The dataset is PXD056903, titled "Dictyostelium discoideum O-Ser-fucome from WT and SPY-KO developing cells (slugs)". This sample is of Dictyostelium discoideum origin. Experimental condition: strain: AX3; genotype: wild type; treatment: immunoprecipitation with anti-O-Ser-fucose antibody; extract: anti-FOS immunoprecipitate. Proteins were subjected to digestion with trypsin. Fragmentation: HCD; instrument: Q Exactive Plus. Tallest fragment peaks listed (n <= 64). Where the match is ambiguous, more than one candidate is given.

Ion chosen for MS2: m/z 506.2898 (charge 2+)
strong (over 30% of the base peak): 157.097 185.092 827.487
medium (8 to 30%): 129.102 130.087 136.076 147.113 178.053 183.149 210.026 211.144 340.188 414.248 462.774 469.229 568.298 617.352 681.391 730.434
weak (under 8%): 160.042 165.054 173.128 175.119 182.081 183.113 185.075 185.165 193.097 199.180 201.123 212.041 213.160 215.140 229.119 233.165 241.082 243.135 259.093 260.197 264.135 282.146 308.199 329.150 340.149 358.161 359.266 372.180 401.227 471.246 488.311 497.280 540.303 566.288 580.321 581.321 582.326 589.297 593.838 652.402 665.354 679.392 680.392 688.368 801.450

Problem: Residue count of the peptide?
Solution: 9 residues in total.

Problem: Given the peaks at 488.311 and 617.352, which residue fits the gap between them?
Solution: Subtraction gives 129.041, which matches the residue mass of glutamate (E) (129.043).

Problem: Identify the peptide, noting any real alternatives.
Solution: SPPIEEVIK (confidence 99%)

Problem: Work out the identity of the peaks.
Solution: {"129.102": "y1-H2O+", "130.087": "y1-NH3+", "147.113": "y1+", "157.097": "a2+", "183.149": "internal-PI-CO", "185.092": "b2+", "185.165": "internal-VI-CO", "201.123": "internal-EV-CO", "211.144": "internal-PI", "213.160": "internal-VI", "215.140": "internal-IE-CO", "229.119": "internal-EV", "241.082": "internal-EE-H2O", "243.135": "internal-IE", "259.093": "internal-EE", "260.197": "y2+", "264.135": "b3-H2O+", "282.146": "b3+", "308.199": "internal-PPI", "340.149": "internal-EEV-H2O", "340.188": "internal-PIE", "358.161": "internal-EEV", "359.266": "y3+", "372.180": "internal-IEE", "414.248": "y7++", "462.774": "y8++", "469.229": "internal-PIEE", "471.246": "internal-IEEV", "488.311": "y4+", "497.280": "prec-H2O++", "568.298": "internal-PIEEV", "617.352": "y5+", "665.354": "internal-PPIEEV", "730.434": "y6+", "827.487": "y7+"}

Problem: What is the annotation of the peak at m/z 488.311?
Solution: For m/z 488.311, the assignment is y4+: the last 4 residues (EVIK), charge 1+.

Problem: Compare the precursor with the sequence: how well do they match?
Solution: Compared with the calculated m/z (506.2897), the error amounts to +0.2 ppm.

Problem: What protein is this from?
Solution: Importin subunit alpha-B (DDB_G0272318, Q76P29), residues 100 to 108.

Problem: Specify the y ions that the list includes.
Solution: y1, y2, y3, y4, y5, y6, y7 and y8.